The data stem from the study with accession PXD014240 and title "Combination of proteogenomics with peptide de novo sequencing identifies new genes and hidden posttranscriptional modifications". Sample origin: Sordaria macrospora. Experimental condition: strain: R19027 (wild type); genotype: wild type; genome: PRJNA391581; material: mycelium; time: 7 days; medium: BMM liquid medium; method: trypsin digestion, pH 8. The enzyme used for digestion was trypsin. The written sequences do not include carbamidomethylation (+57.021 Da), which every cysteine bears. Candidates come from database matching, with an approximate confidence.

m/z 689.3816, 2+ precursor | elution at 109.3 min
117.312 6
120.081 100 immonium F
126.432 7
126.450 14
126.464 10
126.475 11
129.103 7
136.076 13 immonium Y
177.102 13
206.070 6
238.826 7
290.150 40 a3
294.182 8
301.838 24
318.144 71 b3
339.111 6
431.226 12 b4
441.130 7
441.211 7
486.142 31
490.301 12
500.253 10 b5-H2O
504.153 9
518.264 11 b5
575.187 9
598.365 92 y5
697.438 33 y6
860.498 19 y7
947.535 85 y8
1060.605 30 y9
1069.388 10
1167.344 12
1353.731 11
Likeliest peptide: (ac)-AGFLSYVPLVNR (very likely)
Precursor error: +2.5 ppm
Cleavages seen: 5 of 11
From protein: MGS207 protein (SMACR_00451, A0A8S8ZTJ9)
Position in protein: 2-13
Neutral mass: 1376.749 Da
Residues the ladder does not order: A1-F3, P8-R12